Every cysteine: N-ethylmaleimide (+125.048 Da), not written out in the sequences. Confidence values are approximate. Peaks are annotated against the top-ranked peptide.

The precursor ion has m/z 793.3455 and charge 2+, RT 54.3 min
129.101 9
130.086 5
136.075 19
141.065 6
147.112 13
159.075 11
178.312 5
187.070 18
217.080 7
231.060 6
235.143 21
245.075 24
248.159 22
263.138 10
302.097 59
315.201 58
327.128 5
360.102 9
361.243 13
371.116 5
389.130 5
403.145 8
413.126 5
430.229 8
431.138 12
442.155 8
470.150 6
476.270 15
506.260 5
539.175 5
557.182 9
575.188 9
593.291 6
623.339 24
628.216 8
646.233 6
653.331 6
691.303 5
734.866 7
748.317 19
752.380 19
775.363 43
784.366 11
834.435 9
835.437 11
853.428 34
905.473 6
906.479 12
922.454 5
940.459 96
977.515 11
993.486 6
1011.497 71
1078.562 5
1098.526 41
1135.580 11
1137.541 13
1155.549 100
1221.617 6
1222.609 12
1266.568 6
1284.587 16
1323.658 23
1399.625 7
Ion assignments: y11 = 1155.549; y8 = 940.459; y9 = 1011.497; b3 = 302.097; y10 = 1098.526; y7 = 853.428; y5 = 623.339; int(DE) = 245.075; y2 = 248.159; y6 = 752.380; b2 = 187.070; y12 = 1284.587; y4 = 476.270; y1 = 147.112; y3 = 361.243; y11-H2O = 1137.541; b4 = 431.138; a2 = 159.075; b6-H2O = 557.182; y1-H2O = 129.101; int(DDE) = 360.102; b6 = 575.188; b7-H2O = 628.216; a4 = 403.145; y13 = 1399.625; int(DE-CO) = 217.080; y9-H2O = 993.486; b7 = 646.233; y12-H2O = 1266.568; int(DD) = 231.060; b5-H2O = 470.150; int(DEGS) = 389.130; b4-H2O = 413.126; y8-H2O = 922.454; y1-NH3 = 130.086; y13-H2O++ = 691.303
Interpretation: ADDEGSASTEFDITK
Probability correct: 0.99
Modified residues: none | Precursor mass error: -1.7 ppm | Bond coverage: 13 of 14 | Neutral mass: 1584.676 Da | Residues the ladder does not order: A1-D2
Another precursor seems to contribute: VYTSGTAASLQLMDK (2+, m/z 792.90): b2 = 263.138; y4 = 506.260; y7 = 834.435; y8 = 905.473; y12 = 1221.617; b13 = 1323.658

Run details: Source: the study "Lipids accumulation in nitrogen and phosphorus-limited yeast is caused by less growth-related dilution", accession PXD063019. The study covers Yarrowia lipolytica and Rhodotorula toruloides. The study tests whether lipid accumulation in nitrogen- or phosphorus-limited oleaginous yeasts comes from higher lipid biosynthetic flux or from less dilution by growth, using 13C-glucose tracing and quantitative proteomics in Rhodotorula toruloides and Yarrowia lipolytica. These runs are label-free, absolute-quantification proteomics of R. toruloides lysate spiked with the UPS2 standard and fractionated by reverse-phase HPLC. The proteins were cleaved with trypsin. Fragment ions were generated by HCD.